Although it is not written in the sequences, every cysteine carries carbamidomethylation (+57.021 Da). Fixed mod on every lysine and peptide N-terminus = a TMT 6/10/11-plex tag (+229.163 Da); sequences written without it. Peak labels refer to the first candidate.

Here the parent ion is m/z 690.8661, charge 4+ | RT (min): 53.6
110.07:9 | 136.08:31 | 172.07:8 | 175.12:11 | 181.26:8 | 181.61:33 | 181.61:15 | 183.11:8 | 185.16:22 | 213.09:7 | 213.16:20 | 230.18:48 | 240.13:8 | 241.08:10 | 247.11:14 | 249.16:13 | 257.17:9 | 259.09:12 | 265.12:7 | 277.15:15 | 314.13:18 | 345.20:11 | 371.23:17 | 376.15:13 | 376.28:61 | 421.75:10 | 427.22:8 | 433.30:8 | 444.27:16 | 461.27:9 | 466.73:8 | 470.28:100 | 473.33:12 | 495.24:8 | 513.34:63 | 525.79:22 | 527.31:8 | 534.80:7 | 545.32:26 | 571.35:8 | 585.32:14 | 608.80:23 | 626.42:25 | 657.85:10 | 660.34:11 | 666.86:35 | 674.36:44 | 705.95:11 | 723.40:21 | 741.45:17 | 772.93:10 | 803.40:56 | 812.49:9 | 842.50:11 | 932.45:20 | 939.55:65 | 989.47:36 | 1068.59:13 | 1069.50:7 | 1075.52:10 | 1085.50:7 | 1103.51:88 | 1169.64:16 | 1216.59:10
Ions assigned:
- 110.07: Imm-H
- 136.08: Imm-Y
- 172.07: internal GN
- 185.16: internal IV-CO
- 213.16: internal IV
- 241.08: internal EE-H2O
- 247.11: internal YT-H2O
- 249.16: internal IY-CO
- 257.17: y2++
- 259.09: internal EE
- 265.12: internal YT
- 277.15: internal IY
- 314.13: internal PTD
- 345.20: b1
- 371.23: y4++
- 376.28: y1
- 421.75: y5++
- 427.22: internal PTDL
- 444.27: b2
- 461.27: y6-H2O++
- 470.28: y6++
- 513.34: y2
- 525.79: y7-H2O++
- 527.31: b3-H2O
- 534.80: y7++
- 545.32: b3
- 585.32: y8++
- 626.42: y3
- 657.85: y9-H2O++
- 666.86: y9++
- 674.36: b4
- 723.40: y10++
- 741.45: y4
- 772.93: y11++
- 803.40: b5
- 842.50: y5
- 932.45: b6
- 939.55: y6
- 989.47: b7
- 1068.59: y7
- 1075.52: a8
- 1085.50: b8-H2O
- 1103.51: b8
- 1169.64: y8
- 1216.59: b9
Candidate sequences:
1. DVTEEEGNIVIYTEPTDLHK (prob. 0.99)
Modifications: only the fixed ones
Molecular formula: C116[13C]8H196N26[15N]2O42
Mass error: +3.0 ppm
Share of listed intensity explained: 80%
From protein: Probable transcriptional regulatory protein YeeN (yeeN, Q8X8V5)
Neutral mass: 2759.435 Da

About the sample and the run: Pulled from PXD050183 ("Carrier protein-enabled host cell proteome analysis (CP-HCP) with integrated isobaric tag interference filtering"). In terms of species, the sample is from Escherichia coli. Conditions of this sample: strain: DH5-alpha; material: cell lysate digest; medium: LB broth. Digested with trypsin. Run on Orbitrap Fusion, fragmented with HCD.